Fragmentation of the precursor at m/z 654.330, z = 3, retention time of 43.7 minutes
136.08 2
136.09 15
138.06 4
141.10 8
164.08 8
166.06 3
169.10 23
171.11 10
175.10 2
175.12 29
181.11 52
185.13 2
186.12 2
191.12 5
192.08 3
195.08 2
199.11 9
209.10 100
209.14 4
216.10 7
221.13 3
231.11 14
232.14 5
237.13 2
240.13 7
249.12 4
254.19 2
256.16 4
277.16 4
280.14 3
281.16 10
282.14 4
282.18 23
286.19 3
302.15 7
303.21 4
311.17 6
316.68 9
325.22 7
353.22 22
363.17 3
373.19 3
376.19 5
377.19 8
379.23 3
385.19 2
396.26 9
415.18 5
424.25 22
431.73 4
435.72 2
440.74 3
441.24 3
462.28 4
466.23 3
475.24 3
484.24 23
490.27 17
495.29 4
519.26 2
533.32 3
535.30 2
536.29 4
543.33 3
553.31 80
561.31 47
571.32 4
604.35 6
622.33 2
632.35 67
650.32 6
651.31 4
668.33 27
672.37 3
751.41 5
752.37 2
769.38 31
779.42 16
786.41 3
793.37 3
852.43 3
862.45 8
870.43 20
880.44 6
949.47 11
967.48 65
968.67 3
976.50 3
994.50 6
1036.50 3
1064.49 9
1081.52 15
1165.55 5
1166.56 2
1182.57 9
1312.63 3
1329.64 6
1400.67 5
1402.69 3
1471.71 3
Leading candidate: HAPALAAFTNPTTN[Deamidated]SYKR (99%)
PTMs: deamidation on N14
Calculated mass: 1959.9803 Da
Bonds covered: 14 of 17
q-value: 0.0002
From protein: Glutamine synthetase (glnA, A0A0K2G9R8)
Position in protein: 303-320
Taxon: Nitrospira moscoviensis
Residues the ladder does not order: H1-A2, P3-A4, S15-Y16
Peak identities:
- 175.12: y(1)
- 303.21: y(2)
- 553.31: y(4)
- 277.16: y(4)²⁺
- 668.33: y(5)
- 769.38: y(6)
- 385.19: y(6)²⁺
- 870.43: y(7)
- 435.72: y(7)²⁺
- 967.48: y(8)
- 484.24: y(8)²⁺
- 1081.52: y(9)
- 1182.57: y(10)
- 1329.64: y(11)
- 1400.67: y(12)
- 1471.71: y(13)
- 209.10: b(2)
- 377.19: b(4)
- 490.27: b(5)
- 561.31: b(6)
- 281.16: b(6)²⁺
- 632.35: b(7)
- 316.68: b(7)²⁺
- 779.42: b(8)
- 440.74: b(9)²⁺
- 994.50: b(10)
- 286.19: y(2)-NH3
- 535.30: y(4)-H2O
- 650.32: y(5)-H2O
- 376.19: y(6)-H2O²⁺
- 949.47: y(8)-H2O
- 475.24: y(8)-H2O²⁺
- 1064.49: y(9)-NH3
- 1165.55: y(10)-NH3
- 862.45: b(9)-H2O
- 431.73: b(9)-H2O²⁺
- 181.11: a(2)
- 462.28: a(5)
- 533.32: a(6)
- 604.35: a(7)
- 141.10: internal AP-CO
- 169.10: internal AP
- 171.11: internal PT-CO
- 185.13: internal AL
- 199.11: internal PT
- 216.10: internal TN
- 221.13: internal FT-CO
- 231.11: internal FT-H2O
- 240.13: internal APA
- 249.12: internal FT
- 256.16: internal ALA
- 282.18: internal PAL
- 353.22: internal APAL
- 363.17: internal FTN
- 415.18: internal PTTN[Deamidated]
- 424.25: internal PALAA
- 571.32: internal PALAAF
- 136.08: immonium Y

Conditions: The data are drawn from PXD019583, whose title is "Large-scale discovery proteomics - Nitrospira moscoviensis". Sample from Nitrospira moscoviensis. Digestion enzyme: trypsin. These spectra were measured on Q Exactive.